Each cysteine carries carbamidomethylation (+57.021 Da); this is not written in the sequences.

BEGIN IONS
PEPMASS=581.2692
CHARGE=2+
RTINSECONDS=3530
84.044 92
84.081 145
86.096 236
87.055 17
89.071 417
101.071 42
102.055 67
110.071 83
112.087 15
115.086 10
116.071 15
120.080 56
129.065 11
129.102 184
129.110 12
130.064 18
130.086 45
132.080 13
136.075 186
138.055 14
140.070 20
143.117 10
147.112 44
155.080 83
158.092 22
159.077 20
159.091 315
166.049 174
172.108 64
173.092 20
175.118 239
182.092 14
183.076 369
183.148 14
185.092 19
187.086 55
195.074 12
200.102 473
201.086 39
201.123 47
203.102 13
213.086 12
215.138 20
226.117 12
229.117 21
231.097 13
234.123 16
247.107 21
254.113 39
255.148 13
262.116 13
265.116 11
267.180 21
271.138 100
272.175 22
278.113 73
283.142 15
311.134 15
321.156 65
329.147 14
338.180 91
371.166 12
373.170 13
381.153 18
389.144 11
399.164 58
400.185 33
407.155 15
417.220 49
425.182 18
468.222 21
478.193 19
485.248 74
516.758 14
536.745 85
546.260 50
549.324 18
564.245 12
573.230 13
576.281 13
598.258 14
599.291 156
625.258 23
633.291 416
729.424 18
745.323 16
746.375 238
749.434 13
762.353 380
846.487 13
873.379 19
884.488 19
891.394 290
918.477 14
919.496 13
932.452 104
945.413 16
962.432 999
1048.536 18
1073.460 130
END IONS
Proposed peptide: AQAEYNFYR (confidence 0.99)
PTMs: none; Elemental formula: C53H72N14O16; Mass error: -1.1 ppm; Backbone bonds with an ion: 7 of 8; Precursor neutral mass: 1160.524 Da; Stretches of unproven order: A1-Q2
Peak labels: 962.43 y7, 200.10 b2, 762.35 y5, 183.08 b2-NH3, 891.39 y6, 175.12 y1, 136.08 imm. Y, 599.29 y4, 1073.46 y8-NH3, 271.14 b3, 84.04 imm. E-H2O, 338.18 y2, 536.75 y8-H2O 2+, 485.25 y3, 278.11 internal-YN, 102.06 imm. E, 321.16 y2-NH3, 172.11 a2, 120.08 imm. F, 101.07 imm. Q, 254.11 b3-NH3, 201.09 internal-AE, 158.09 y1-NH3, 468.22 y3-NH3, 173.09 internal-AE-CO, 478.19 internal-AEYN, 873.38 y6-H2O, 425.18 internal-YNF, 87.06 imm. N, 945.41 y7-NH3, 234.12 internal-NF-CO, 745.32 y5-NH3, 311.13 internal-QAE-H2O, 407.16 internal-EYN, 112.09 imm. R-NH3, 182.09 b2-H2O, 329.15 internal-QAE, 373.17 y5-NH3 2+, 262.12 internal-NF, 389.14 internal-EYN-H2O

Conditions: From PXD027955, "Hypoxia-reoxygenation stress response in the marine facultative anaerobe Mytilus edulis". This one is from Mytilus edulis. Experimental condition: material: digestive gland mitochondria; extract: phosphoprotein enrichment; treatment: hypoxia-reoxygenation (10 min anoxia, 15 min reoxygenation). The peptides result from digestion with trypsin. The instrument was Q Exactive.